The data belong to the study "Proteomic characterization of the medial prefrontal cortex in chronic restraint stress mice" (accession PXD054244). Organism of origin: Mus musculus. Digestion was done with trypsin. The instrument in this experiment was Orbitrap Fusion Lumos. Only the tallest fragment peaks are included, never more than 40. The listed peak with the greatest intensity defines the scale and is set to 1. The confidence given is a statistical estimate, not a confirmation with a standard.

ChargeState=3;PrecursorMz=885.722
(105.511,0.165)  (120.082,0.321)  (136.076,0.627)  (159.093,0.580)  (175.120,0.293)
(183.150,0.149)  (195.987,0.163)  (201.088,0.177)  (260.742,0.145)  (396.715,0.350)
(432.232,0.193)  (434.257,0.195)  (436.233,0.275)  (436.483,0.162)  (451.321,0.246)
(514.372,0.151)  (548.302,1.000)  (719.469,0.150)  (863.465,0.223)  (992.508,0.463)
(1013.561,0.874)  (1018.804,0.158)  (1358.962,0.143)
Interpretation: (tmtpro)-ENPFAEYMWMENEEDFNR, strong
Modifications: a TMTpro tag on the N-terminus; Chemical formula: C111[13C]7H164N26[15N]2O38S2; Calculated monoisotopic mass: 2654.1378 Da; Bonds covered: 6 of 17; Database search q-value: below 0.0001; Protein: Polyadenylate-binding protein-interacting protein 2B (Paip2b, Q91W45); Residues: 41-58; Organism: Mus musculus; Neutral mass: 2654.144 Da; Order not shown by the fragments: P3-A5, Y7-D15, F16-N17
Fragment assignments:
mz,ion
175.120,y1
436.233,y3
434.257,b1
548.302,b2
863.465,b5
992.508,b6
201.088,int AE
120.082,imm(F)
136.076,imm(Y)
159.093,imm(W)